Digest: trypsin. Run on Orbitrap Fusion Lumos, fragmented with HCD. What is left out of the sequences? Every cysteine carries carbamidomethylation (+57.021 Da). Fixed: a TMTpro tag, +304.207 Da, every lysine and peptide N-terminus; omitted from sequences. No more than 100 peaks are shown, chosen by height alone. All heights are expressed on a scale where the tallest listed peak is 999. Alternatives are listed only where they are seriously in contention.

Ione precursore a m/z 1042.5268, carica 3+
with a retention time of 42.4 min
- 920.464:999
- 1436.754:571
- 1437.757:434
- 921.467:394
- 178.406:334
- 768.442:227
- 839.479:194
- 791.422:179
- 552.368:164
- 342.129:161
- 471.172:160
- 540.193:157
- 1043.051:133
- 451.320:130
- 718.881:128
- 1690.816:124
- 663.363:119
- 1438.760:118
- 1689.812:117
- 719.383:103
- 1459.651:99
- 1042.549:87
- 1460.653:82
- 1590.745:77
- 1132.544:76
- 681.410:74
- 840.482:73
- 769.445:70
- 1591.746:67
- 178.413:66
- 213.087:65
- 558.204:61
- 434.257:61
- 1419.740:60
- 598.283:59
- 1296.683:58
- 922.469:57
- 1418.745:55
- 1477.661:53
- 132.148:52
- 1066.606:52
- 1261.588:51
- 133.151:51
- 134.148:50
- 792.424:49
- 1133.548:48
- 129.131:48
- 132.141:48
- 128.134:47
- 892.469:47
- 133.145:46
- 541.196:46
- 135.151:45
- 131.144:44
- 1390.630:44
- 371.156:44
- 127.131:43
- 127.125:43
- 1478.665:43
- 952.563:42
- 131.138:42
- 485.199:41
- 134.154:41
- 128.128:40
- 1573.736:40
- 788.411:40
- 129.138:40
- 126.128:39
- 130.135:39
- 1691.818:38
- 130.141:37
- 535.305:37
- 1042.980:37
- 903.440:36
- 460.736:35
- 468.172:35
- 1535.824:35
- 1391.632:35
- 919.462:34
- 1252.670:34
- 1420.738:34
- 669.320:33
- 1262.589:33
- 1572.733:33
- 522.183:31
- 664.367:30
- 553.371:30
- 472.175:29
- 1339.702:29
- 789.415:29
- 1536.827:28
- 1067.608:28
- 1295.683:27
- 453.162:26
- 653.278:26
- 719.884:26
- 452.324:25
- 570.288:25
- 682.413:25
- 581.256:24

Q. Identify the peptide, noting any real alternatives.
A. ETQQEPDEESLVPSGENLASETK [very strong, 99%]

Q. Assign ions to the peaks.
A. y1 at 451.320 | y2 at 552.368 | y3 at 681.410 | y4 at 768.442 | y5 at 839.479 | y6 at 952.563 | y7 at 1066.606 | y9 at 1252.670 | y10 at 1339.702 | y11 at 1436.754 | y11++ at 718.881 | y12 at 1535.824 | b1 at 434.257 | b2 at 535.305 | b3 at 663.363 | b4 at 791.422 | b5 at 920.464 | b7 at 1132.544 | b8 at 1261.588 | b9 at 1390.630 | b10 at 1477.661 | b11 at 1590.745 | b12 at 1689.812 | y11-H2O at 1418.745 | y11-NH3 at 1419.740 | b5-NH3 at 903.440 | b10-H2O at 1459.651 | b11-H2O at 1572.733 | a5 at 892.469 | int(PD) at 213.087 | int(EPD) at 342.129 | int(PSGE) at 371.156 | int(EPDE) at 471.172 | int(PSGEN) at 485.199 | int(PDEES) at 558.204 | int(PSGENL) at 598.283 | reporter ion at 126.128 | reporter ion at 127.125 | reporter ion at 127.131 | reporter ion at 128.128 | reporter ion at 128.134 | reporter ion at 129.131 | reporter ion at 129.138 | reporter ion at 130.135 | reporter ion at 130.141 | reporter ion at 131.138 | reporter ion at 131.144 | reporter ion at 132.141 | reporter ion at 132.148 | reporter ion at 133.145 | reporter ion at 133.151 | reporter ion at 134.148 | reporter ion at 134.154 | reporter ion at 135.151 | y1 isotope at 452.324 | int(EPDE) isotope at 472.175 | y2 isotope at 553.371 | b3 isotope at 664.367 | y3 isotope at 682.413 | y11++ isotope at 719.383 | y11++ 2nd isotope at 719.884 | y4 isotope at 769.445 | b4 isotope at 792.424 | y5 isotope at 840.482 | b5 isotope at 921.467 | b5 2nd isotope at 922.469 | y7 isotope at 1067.608 | b7 isotope at 1133.548 | b8 isotope at 1262.589 | b9 isotope at 1391.632 | y11-NH3 isotope at 1420.738 | y11 isotope at 1437.757 | y11 2nd isotope at 1438.760 | b10-H2O isotope at 1460.653 | b10 isotope at 1478.665 | y12 isotope at 1536.827 | b11-H2O isotope at 1573.736 | b11 isotope at 1591.746 | b12 isotope at 1690.816 | b12 2nd isotope at 1691.818

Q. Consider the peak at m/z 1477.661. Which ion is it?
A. The m/z 1477.661 peak is b10, meaning the first 10 residues (ETQQEPDEES), charge 1+.

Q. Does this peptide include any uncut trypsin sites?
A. No.

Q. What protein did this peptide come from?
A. Transforming acidic coiled-coil-containing protein 2 (TACC2, O95359), residues 2152 to 2174.